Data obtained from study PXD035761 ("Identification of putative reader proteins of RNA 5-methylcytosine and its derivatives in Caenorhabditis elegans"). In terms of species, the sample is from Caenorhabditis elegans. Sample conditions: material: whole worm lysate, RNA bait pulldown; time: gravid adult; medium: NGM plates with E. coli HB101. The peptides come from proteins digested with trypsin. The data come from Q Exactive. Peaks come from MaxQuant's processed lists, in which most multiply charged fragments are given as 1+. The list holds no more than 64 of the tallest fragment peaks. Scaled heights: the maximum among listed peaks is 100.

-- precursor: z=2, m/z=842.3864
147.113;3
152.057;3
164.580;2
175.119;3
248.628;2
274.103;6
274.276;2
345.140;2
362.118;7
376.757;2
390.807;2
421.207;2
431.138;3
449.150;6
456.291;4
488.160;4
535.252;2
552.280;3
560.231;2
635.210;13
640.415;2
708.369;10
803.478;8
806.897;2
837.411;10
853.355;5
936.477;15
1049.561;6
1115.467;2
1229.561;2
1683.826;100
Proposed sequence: C[+39.9949]FASGEIVEGVNQYK
Probability: 70%
Other contenders: other (prob. 30%)
Ions assigned:
147.113	y1
274.103	int. SGE
345.140	int. ASGE
362.118	b3
421.207	y3-NH3
431.138	b4-H2O
449.150	b4
488.160	b5-H2O
535.252	y4-NH3
552.280	y4
635.210	b6
708.369	y6
837.411	y7
936.477	y8
1049.561	y9